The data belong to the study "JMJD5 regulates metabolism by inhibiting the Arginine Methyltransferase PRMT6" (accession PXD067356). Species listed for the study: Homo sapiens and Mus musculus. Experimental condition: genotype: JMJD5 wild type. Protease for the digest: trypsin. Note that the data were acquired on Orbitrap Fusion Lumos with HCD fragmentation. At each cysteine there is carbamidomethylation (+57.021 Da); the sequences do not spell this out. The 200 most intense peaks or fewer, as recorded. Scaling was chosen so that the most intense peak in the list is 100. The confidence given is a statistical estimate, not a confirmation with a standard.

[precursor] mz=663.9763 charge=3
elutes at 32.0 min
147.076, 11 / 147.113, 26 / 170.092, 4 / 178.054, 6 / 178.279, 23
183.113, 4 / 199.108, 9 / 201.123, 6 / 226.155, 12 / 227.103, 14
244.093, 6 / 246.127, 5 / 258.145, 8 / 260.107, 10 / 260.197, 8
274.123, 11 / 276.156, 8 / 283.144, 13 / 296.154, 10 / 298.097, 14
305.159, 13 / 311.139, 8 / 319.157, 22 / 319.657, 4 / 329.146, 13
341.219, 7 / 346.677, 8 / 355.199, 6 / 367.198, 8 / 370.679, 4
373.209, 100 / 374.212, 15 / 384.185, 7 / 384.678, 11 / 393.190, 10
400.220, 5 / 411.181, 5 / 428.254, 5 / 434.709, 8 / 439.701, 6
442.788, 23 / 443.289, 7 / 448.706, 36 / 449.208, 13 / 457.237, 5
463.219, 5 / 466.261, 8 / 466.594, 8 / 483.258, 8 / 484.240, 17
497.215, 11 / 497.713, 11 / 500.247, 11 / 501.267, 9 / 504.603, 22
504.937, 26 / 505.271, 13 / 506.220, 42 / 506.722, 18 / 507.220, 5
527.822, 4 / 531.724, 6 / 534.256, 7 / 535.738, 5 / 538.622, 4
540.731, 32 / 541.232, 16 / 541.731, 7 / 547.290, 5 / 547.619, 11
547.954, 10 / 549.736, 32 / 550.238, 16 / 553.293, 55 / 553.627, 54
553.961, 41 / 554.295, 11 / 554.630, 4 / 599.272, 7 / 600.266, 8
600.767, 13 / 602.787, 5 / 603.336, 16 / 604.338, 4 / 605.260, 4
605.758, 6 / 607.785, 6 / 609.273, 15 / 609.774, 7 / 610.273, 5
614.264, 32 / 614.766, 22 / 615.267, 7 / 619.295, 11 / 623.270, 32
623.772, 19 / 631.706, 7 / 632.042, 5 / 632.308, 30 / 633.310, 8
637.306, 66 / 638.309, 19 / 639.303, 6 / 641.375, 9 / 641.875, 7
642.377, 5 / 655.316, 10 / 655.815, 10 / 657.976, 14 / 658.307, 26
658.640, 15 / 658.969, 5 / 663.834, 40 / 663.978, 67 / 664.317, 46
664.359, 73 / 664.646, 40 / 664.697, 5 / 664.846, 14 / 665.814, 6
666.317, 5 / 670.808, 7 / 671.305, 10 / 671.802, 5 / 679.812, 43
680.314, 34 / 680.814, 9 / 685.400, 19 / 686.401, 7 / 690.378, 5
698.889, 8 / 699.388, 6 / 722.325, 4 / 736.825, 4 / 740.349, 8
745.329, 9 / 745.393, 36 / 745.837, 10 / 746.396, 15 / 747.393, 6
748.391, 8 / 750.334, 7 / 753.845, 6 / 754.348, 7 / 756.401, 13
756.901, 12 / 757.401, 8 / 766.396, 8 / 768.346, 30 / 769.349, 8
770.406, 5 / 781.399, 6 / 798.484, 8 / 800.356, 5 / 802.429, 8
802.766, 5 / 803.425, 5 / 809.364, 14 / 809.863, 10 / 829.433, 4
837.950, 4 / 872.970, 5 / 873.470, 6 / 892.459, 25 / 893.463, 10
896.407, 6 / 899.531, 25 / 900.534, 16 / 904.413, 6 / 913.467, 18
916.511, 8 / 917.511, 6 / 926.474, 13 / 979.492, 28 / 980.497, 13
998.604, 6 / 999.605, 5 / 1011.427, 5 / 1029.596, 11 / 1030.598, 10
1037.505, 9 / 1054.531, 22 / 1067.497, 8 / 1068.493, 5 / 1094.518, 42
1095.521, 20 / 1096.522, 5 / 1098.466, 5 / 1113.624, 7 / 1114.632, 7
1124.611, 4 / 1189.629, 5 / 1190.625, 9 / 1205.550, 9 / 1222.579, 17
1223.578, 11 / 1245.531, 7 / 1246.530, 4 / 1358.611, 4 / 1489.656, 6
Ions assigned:
- 147.113: y1+ +K
- 276.156: y2+ +E
- 373.209: y3+ +P
- 501.267: y4+ +Q
- 632.308: y5+ +M
- 745.393: y6+ +L
- 892.459: y7+ +F
- 979.492: y8+ +S
- 1094.518: y9+ +D
- 1222.579: y10+ +Q
- 745.837: y12++ +HM
- 500.247: b4+
- 637.306: b5+ +H
- 319.157: b5++
- 768.346: b6+ +M
- 384.678: b6++
- 896.407: b7+ +Q
- 448.706: b7++
- 1011.427: b8+ +D
- 506.220: b8++
- 1098.466: b9+ +S
- 549.736: b9++
- 1245.531: b10+ +F
- 623.270: b10++
- 1358.611: b11+ +L
- 679.812: b11++
- 1489.656: b12+ +M
- 745.329: b12++
- 809.364: b13++ +Q
- 258.145: y2-H2O+
- 355.199: y3-H2O+
- 483.258: y4-H2O+
- 484.240: y4-NH3+
- 1205.550: y10-NH3+
- 602.787: y10-H2O++
- 619.295: b5-H2O+
- 750.334: b6-H2O+
- 439.701: b7-H2O++
- 497.215: b8-H2O++
- 540.731: b9-H2O++
- 614.264: b10-H2O++
- 670.808: b11-H2O++
- 671.305: b11-NH3++
- 736.825: b12-NH3++
- 800.356: b13-H2O++
- 201.123: a2+
- 740.349: a6+
- 657.976: prec-H2O+++
- 658.307: prec-NH3+++
- 663.978: prec+++
- 199.108: internal PE-CO
- 227.103: internal PE
- 244.093: internal QD
- 260.107: internal MQ
- 463.219: internal DSFL
- 319.657: b5++ iso1
- 374.212: y3+ iso1
- 449.208: b7++ iso1
- 497.713: b8-H2O++ iso1
- 506.722: b8++ iso1
- 507.220: b8++ iso2
- 541.232: b9-H2O++ iso1
- 541.731: b9-H2O++ iso2
- 550.238: b9++ iso1
- 614.766: b10-H2O++ iso1
- 615.267: b10-H2O++ iso2
- 623.772: b10++ iso1
- 633.310: y5+ iso1
- 638.309: b5+ iso1
- 658.640: prec-NH3+++ iso1
- 658.969: prec-NH3+++ iso2
- 664.317: prec+++ iso1
- 664.646: prec+++ iso2
- 671.802: b11-NH3++ iso1
- 680.314: b11++ iso1
- 680.814: b11++ iso2
- 746.396: y6+ iso1
- 747.393: y6+ iso2
- 769.349: b6+ iso1
- 809.863: b13++ iso1
- 893.463: y7+ iso1
- 980.497: y8+ iso1
- 1095.521: y9+ iso1
- 1096.522: y9+ iso2
- 1223.578: y10+ iso1
- 1246.530: b10+ iso1
Interpretation: EVRDHMQDSFLMQPEK (near certain, 99%)
Modified residues: none; Error: -0.7 ppm; Intensity explained: 55%; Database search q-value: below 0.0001; Measured neutral mass: 1988.907 Da; Order not fixed by the main ion series: E1-D4